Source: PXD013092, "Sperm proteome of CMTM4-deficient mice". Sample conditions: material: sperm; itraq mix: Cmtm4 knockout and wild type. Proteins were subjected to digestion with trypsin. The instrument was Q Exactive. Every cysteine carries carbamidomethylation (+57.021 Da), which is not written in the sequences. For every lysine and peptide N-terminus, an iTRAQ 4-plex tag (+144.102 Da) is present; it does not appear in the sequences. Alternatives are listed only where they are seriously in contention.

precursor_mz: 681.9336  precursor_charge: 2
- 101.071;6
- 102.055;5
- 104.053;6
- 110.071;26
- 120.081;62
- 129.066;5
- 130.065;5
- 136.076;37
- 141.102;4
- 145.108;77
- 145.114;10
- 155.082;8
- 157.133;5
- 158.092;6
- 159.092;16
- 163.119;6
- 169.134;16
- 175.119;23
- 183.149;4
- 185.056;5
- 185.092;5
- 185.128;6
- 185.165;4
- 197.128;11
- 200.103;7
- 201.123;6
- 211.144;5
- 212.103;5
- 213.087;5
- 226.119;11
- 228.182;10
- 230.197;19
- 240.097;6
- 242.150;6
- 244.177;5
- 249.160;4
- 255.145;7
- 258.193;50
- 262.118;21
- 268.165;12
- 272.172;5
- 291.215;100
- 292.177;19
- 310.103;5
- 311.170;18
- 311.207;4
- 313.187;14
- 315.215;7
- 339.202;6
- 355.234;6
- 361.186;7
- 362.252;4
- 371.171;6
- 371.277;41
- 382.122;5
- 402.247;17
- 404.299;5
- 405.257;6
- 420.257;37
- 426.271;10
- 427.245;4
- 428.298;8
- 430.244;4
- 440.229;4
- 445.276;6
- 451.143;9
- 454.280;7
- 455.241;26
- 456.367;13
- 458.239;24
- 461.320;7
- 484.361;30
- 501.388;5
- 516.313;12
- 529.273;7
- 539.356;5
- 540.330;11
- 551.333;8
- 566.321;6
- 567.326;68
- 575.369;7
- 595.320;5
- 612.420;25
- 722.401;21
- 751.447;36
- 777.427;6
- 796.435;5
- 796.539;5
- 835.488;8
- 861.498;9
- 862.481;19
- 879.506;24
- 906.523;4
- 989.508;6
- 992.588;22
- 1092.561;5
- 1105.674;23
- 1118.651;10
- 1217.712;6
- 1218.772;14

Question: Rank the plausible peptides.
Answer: ILLQAIFEK (confidence 0.99)

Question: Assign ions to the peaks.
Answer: 101.07 = immonium Q, 102.06 = immonium E, 120.08 = immonium F, 145.11 = whole tag, 157.13 = int AI-CO, 185.13 = int AI, 200.10 = int QA, 230.20 = a1, 242.15 = int LQ, 258.19 = b1, 291.22 = y1, 313.19 = int LQA, 355.23 = int LLQ, 371.28 = b2, 402.25 = y2-H2O, 420.26 = y2, 426.27 = int LLQA, 456.37 = a3, 484.36 = b3, 567.33 = y3, 612.42 = b4, 751.45 = y5, 796.54 = b6, 861.50 = y6-H2O, 862.48 = y6-NH3, 879.51 = y6, 992.59 = y7, 1105.67 = y8

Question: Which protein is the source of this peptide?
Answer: EF-hand calcium-binding domain-containing protein 5 (Efcab5, A0JP43), residues 776 to 784.

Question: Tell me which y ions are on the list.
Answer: y1, y2, y3, y5, y6, y7 and y8.

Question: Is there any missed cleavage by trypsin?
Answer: No missed sites.